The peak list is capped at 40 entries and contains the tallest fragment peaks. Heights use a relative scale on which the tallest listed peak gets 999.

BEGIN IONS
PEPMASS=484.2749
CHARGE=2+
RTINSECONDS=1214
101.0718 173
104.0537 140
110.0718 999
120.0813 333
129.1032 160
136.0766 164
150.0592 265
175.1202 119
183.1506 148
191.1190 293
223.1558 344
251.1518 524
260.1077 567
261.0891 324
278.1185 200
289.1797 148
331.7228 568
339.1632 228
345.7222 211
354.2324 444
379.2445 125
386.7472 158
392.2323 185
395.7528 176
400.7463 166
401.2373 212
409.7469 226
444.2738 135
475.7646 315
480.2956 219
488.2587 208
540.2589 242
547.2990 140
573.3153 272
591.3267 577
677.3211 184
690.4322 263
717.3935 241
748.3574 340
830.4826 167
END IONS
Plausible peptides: {"HLKTPLQM": "99%"}
Modified residues: none | Calculated mass: 966.5321 Da | Mass error: +3.3 ppm | Intensity explained: 55% | Bonds covered: 7 of 7 | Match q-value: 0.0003 | Residues whose order the peaks leave open: none
Annotation: 101.07 -> Q immonium | 104.05 -> M immonium | 110.07 -> H immonium | 150.06 -> y1 | 223.16 -> a2 | 251.15 -> b2 | 260.11 -> y2-H2O | 261.09 -> y2-NH3 | 278.12 -> y2 | 289.18 -> b5^2 | 345.72 -> b6^2 | 379.24 -> b3 | 400.75 -> b7-H2O^2 | 401.24 -> b7-NH3^2 | 409.75 -> b7^2 | 475.76 -> prec-NH3^2 | 480.30 -> b4 | 488.26 -> y4 | 690.43 -> b6 | 717.39 -> y6 | 830.48 -> y7

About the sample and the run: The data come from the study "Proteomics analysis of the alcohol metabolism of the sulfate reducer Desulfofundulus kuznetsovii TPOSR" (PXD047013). Sample origin: Desulfofundulus sp. TPOSR. Sample details: strain: TPOSR (DSM 110707); genome: GCF_011393055.1; material: cells; treatment: lactate (20 mM) as electron donor; time: mid-exponential phase. Peptides were produced with trypsin as the protease. The peptide ions were fragmented by HCD; the mass spectrometer was Orbitrap Exploris 480.